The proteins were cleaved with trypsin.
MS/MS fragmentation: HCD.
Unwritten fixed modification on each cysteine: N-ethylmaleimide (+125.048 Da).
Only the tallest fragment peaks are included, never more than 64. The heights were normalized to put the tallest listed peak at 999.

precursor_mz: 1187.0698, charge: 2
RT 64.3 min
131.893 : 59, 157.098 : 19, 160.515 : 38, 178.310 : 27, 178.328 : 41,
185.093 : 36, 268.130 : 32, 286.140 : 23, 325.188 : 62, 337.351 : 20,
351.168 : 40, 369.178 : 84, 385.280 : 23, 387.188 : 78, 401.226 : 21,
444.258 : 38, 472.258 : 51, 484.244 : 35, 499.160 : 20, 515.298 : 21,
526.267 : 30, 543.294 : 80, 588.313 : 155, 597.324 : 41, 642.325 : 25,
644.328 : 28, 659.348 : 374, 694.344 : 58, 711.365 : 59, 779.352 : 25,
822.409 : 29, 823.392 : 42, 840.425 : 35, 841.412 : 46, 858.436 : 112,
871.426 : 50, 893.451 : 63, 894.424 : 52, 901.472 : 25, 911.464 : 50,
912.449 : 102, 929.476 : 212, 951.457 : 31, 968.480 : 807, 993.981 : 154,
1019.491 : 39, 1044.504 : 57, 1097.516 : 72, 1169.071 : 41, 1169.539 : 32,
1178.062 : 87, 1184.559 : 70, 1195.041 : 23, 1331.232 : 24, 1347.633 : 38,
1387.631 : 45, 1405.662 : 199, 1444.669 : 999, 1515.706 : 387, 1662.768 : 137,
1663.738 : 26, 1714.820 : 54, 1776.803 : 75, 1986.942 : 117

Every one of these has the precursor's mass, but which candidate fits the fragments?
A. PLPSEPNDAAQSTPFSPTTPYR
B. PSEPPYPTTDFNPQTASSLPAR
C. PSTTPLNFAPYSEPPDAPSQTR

Answer: C (PSTTPLNFAPYSEPPDAPSQTR). Matched b and y ions per candidate: 2 for A, 1 for B and 24 for C.

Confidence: 0.99
Peak labels:
  588.313 y5+
  659.348 y6+
  871.426 y8+
  968.480 y9+
  1097.516 y10+
  1184.559 y11+
  1347.633 y12+
  1444.669 y13+
  1515.706 y14+
  1662.768 y15+
  1776.803 y16+
  1986.942 y18+
  993.981 y18++
  1044.504 y19++
  185.093 b2+
  286.140 b3+
  387.188 b4+
  484.244 b5+
  597.324 b6+
  711.365 b7+
  858.436 b8+
  929.476 b9+
  1405.662 b13+
  1714.820 b16+
  642.325 y6-NH3+
  951.457 y9-NH3+
  268.130 b3-H2O+
  369.178 b4-H2O+
  694.344 b7-NH3+
  840.425 b8-H2O+
  841.412 b8-NH3+
  911.464 b9-H2O+
  912.449 b9-NH3+
  157.098 a2+
  901.472 a9+
  1178.062 precursor-H2O++
  325.188 PLN internal
  472.258 PLNF internal
  543.294 PLNFA internal